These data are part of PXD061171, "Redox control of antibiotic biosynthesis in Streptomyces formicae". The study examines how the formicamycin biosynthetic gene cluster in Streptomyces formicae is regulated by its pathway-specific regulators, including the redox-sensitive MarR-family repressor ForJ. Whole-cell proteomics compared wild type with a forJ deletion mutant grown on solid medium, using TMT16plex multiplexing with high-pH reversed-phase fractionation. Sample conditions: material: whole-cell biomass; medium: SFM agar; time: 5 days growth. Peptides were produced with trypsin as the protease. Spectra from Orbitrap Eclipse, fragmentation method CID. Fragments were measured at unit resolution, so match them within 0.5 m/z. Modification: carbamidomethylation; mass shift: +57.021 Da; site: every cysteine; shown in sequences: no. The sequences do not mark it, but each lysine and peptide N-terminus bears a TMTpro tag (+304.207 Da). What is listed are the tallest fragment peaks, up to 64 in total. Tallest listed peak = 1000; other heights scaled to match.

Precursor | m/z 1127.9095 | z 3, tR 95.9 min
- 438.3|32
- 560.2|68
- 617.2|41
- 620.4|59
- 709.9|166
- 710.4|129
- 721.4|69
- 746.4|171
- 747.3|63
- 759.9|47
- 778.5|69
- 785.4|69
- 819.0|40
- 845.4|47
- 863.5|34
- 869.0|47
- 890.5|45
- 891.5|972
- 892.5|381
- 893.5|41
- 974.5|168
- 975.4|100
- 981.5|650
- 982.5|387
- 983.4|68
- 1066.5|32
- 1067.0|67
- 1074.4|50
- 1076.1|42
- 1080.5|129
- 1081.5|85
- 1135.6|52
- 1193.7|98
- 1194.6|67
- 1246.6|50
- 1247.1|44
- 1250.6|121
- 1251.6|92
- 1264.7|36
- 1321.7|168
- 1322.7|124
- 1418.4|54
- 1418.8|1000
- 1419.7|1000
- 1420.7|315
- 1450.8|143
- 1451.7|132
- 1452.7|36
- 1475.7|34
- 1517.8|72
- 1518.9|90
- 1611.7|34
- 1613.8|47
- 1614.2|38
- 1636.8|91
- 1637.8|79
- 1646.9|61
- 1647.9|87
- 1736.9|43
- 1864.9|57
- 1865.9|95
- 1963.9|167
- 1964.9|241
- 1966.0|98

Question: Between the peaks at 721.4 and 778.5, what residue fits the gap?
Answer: A gap of 57.1 fits glycine (G), residue mass 57.0.

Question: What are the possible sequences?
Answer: EWTGLPFDAEGEVEVPGALVPVHCELAR
Match confidence: 99%

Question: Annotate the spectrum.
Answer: b2 = 620.4; y13 2+ = 709.9; b3 = 721.4; y14 2+ = 759.9; b4 = 778.5; y6 = 785.4; a5 = 863.5; b5 = 891.5; b5 M+1 = 892.5; y8 = 981.5; y20 2+ = 1067.0; y9 = 1080.5; y9 M+1 = 1081.5; b7 = 1135.6; y10 = 1193.7; y10 M+1 = 1194.6; b8 = 1250.6; b8 M+1 = 1251.6; y11 = 1264.7; y12 or b9 = 1321.7; y13 = 1418.8; y13 M+1 = 1419.7; b10 = 1450.8; b10 M+1 = 1451.7; y14 = 1517.8; b12 = 1636.8; b12 M+1 = 1637.8; y15 = 1646.9; b14 = 1864.9; b15 = 1963.9; b15 M+1 = 1964.9